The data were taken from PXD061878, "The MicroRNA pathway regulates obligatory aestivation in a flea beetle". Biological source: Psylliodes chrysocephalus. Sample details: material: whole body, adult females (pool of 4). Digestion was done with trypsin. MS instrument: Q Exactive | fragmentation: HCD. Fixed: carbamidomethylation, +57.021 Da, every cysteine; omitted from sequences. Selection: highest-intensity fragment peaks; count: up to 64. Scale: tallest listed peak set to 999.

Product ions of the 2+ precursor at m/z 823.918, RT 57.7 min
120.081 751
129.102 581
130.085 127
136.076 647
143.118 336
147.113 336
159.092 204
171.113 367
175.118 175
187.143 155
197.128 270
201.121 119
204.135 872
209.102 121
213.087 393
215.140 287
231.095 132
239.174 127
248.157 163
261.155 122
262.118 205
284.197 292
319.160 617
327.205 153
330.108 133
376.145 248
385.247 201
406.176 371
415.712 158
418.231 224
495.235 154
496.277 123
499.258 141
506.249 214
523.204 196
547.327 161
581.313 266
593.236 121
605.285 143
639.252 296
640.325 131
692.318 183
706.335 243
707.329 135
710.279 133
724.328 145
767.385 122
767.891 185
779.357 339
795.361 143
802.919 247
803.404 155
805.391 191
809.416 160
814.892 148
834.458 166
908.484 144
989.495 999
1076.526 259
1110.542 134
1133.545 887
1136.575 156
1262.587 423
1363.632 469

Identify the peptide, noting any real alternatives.
GLLTEGSPLSWEETK - high

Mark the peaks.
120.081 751 none
129.102 581 y1-18
130.085 127 y1-17
136.076 647 none
143.118 336 a2
147.113 336 y1
159.092 204 imm W
171.113 367 b2
175.118 175 none
187.143 155 none
197.128 270 none
201.121 119 none
204.135 872 none
209.102 121 none
213.087 393 none
215.140 287 none
231.095 132 none
239.174 127 none
248.157 163 y2
261.155 122 none
262.118 205 none
284.197 292 b3
319.160 617 none
327.205 153 none
330.108 133 none
376.145 248 none
385.247 201 b4
406.176 371 none
415.712 158 none
418.231 224 none
495.235 154 none
496.277 123 b5-18
499.258 141 none
506.249 214 y4
523.204 196 none
547.327 161 none
581.313 266 none
593.236 121 none
605.285 143 none
639.252 296 none
640.325 131 b7-18
692.318 183 y5
706.335 243 none
707.329 135 none
710.279 133 none
724.328 145 none
767.385 122 none
767.891 185 none
779.357 339 y6
795.361 143 none
802.919 247 none
803.404 155 none
805.391 191 none
809.416 160 none
814.892 148 none
834.458 166 none
908.484 144 none
989.495 999 y8
1076.526 259 y9
1110.542 134 none
1133.545 887 y10
1136.575 156 none
1262.587 423 y11
1363.632 469 y12

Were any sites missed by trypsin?
None.

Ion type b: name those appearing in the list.
b2, b3 and b4.